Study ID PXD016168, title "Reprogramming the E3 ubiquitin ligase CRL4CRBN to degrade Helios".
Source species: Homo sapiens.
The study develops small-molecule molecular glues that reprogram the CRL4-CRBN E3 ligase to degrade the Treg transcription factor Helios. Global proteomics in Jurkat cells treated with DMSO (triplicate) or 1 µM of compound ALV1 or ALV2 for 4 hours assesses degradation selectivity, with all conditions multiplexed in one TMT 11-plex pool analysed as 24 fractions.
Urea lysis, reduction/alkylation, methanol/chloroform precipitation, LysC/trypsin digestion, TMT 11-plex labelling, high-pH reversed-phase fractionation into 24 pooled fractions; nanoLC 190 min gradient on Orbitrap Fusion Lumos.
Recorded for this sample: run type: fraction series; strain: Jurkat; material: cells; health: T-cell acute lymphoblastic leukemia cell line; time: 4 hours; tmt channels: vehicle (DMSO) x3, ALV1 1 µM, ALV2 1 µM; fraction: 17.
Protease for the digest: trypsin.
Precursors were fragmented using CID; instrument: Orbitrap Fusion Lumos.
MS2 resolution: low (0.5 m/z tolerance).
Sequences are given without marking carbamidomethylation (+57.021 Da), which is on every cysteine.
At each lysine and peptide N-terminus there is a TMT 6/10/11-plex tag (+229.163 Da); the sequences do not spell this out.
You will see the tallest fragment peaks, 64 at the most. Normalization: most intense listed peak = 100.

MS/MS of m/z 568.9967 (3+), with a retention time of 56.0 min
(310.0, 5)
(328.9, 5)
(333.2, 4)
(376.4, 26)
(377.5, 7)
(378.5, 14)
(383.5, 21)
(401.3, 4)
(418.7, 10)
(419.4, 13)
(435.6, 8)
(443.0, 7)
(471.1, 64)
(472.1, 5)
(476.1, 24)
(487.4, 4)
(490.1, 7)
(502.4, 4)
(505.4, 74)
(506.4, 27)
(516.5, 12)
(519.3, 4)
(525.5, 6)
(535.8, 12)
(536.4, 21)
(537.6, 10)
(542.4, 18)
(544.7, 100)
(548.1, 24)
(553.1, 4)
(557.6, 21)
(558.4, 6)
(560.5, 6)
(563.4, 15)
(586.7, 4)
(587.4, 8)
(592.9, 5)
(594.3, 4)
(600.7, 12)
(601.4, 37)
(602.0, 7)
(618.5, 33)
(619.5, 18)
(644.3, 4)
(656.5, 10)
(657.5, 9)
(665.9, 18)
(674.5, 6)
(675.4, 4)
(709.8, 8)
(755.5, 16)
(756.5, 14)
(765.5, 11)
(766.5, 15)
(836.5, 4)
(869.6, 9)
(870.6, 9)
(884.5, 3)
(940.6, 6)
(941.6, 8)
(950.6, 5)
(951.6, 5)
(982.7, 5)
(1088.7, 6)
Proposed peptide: AVQQVNAM[+15.9949]IEK
Posterior probability: 0.99
Lower-ranked matches: n/a
Modifications: oxidation on M8; Formula: C68[13C]8H131N17[15N]2O22S; Error: +2.2 ppm; Explained intensity: 57%; Species: Homo sapiens; Observed mass: 1703.968 Da
Peak identities:
* 376.4 = y1
* 377.5 = y1 iso1
* 378.5 = b5²⁺
* 383.5 = y4²⁺
* 418.7 = y5²⁺
* 435.6 = b6²⁺
* 471.1 = b7²⁺
* 476.1 = y6²⁺
* 487.4 = y2-H2O
* 505.4 = y2
* 506.4 = y2 iso1
* 516.5 = y7-H2O²⁺
* 525.5 = y7²⁺
* 544.7 = b8²⁺
* 563.4 = precursor-H2O³⁺
* 618.5 = y3
* 656.5 = b4
* 755.5 = b5
* 765.5 = y4
* 836.5 = y5
* 869.6 = b6
* 940.6 = b7
* 950.6 = y6